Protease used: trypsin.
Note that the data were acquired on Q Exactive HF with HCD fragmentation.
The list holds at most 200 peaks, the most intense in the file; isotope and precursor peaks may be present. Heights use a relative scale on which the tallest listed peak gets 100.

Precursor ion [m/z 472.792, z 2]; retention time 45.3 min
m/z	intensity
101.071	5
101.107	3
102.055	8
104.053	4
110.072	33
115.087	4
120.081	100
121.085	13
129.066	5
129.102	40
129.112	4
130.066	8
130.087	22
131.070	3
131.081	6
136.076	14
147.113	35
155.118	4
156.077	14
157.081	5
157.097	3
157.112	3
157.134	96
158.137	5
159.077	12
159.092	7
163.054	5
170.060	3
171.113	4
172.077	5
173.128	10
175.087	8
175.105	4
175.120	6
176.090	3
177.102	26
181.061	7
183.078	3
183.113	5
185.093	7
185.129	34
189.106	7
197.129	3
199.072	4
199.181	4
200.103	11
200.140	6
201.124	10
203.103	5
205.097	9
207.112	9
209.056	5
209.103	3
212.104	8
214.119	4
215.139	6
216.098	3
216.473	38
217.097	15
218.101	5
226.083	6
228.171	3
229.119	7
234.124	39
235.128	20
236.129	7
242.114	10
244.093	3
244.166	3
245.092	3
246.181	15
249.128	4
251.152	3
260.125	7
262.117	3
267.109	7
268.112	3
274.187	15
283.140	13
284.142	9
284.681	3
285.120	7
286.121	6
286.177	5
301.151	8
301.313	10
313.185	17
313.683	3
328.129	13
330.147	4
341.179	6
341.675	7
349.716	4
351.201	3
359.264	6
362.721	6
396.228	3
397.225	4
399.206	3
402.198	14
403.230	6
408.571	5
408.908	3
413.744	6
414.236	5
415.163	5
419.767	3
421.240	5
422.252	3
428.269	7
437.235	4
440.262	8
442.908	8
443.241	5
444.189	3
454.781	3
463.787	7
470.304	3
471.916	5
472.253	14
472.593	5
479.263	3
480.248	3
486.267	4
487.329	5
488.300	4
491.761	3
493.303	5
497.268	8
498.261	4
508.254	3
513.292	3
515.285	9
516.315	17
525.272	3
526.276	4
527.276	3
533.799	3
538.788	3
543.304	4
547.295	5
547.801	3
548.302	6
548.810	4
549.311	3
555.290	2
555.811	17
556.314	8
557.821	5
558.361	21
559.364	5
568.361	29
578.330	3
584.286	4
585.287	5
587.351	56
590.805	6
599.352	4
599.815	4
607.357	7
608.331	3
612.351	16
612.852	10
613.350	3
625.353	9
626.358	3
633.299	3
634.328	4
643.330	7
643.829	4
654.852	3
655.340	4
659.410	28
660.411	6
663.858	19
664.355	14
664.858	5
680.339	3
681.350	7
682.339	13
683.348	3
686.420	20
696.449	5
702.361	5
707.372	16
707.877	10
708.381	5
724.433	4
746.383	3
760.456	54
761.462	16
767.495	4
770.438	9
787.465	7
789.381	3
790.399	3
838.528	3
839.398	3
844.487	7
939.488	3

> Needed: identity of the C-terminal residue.
That is lysine (K).

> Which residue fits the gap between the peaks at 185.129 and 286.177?
They sit 101.048 apart, and that matches threonine (T) (residue mass 101.048).

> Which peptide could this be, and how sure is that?
ALTTAQIVK, probability 99%

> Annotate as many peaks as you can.
imm. Q 101.071
imm. K 101.107
y_1-18 129.102
y_1-17 130.087
y_1 147.113
a_2 157.134
a_2 isotope 158.137
b_2 185.129
y_2-18 228.171
y_4^2+ 244.166
y_2 246.181
internal TAQ-18 283.140
b_3 286.177
internal TAQ 301.151
internal AQI 313.185
y_3 359.264
internal TTAQ 402.198
internal TAQI 414.236
y_8-18^2+ 428.269
prec-18^2+ 463.787
y_4 487.329
y_5 558.361
y_5 isotope 559.364
y_6 659.410
y_6 isotope 660.411
y_7 760.456
y_7 isotope 761.462

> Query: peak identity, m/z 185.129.
The signal at m/z 185.129 is annotated b_2: the first 2 residues (AL), charge 1+.